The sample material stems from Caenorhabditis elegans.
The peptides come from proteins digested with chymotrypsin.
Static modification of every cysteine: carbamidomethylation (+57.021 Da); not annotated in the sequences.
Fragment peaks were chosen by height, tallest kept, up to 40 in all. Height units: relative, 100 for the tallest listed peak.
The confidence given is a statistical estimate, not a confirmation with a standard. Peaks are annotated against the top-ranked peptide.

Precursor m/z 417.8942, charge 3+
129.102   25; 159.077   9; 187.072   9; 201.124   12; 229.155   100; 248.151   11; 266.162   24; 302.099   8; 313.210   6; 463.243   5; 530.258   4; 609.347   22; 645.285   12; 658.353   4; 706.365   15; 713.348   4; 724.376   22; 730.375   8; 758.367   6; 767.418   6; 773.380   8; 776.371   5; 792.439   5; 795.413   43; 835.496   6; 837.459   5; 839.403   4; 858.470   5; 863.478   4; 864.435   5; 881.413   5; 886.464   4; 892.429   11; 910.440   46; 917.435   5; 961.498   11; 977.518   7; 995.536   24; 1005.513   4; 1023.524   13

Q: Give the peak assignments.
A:
229.155	y(2) +PL
266.162	b(2) +HK
609.347	b(6)
724.376	b(7) +D
795.413	b(8) +A
910.440	b(9) +D
1023.524	b(10) +L
248.151	b(2)-H2O
463.243	b(5)-H2O
706.365	b(7)-H2O
892.429	b(9)-H2O
1005.513	b(10)-H2O
767.418	a(8)
159.077	internal-SA
187.072	internal-DA
302.099	internal-DAD

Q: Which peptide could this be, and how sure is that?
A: HKGSAKDADLPL (0.99)